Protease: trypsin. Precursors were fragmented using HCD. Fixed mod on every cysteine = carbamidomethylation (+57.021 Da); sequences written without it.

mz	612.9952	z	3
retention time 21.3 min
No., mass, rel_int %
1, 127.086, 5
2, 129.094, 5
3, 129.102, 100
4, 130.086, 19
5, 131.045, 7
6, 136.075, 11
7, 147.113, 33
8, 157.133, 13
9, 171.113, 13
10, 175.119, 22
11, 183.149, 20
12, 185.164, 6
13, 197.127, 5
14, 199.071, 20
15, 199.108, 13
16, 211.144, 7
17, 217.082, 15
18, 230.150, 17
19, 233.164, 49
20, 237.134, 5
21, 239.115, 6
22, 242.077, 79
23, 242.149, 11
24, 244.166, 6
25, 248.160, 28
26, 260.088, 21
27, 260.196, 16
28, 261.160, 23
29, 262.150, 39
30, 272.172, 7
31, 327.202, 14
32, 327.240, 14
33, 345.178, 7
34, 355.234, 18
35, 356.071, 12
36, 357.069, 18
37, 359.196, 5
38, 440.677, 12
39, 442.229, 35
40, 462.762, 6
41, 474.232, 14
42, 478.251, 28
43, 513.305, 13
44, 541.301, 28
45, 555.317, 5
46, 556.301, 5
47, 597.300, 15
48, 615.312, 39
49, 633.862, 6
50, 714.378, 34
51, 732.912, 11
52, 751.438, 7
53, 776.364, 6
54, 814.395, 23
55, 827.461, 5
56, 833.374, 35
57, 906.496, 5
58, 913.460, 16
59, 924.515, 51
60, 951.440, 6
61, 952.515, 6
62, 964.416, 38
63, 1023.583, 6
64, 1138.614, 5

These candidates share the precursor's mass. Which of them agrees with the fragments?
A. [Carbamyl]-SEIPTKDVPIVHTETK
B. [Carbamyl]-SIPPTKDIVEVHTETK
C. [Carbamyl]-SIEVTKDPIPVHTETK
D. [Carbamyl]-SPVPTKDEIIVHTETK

Result: A, [Carbamyl]-SEIPTKDVPIVHTETK. Matched fragment ions of the b and y series: 16 for A, 6 for B, 10 for C and 7 for D.

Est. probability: 0.99
Fragment matches: 129.102 -> y1-H2O; 242.077 -> b2-H2O; 924.515 -> y8; 615.312 -> y5; 442.229 -> PTKD internal; 714.378 -> y6; 147.113 -> y1; 248.160 -> y2; 478.251 -> y4; 541.301 -> PTKDV internal; 814.395 -> b7; 260.088 -> b2; 130.086 -> y1-NH3; 230.150 -> y2-H2O; 913.460 -> b8; 597.300 -> y5-H2O; 327.202 -> PTK internal; 732.912 -> y13^2+; 345.178 -> a3; 131.045 -> b1; 633.862 -> y11^2+; 462.762 -> y8^2+; 1023.583 -> y9; 827.461 -> y7; 1138.614 -> y10; 359.196 -> y3-H2O; 906.496 -> y8-H2O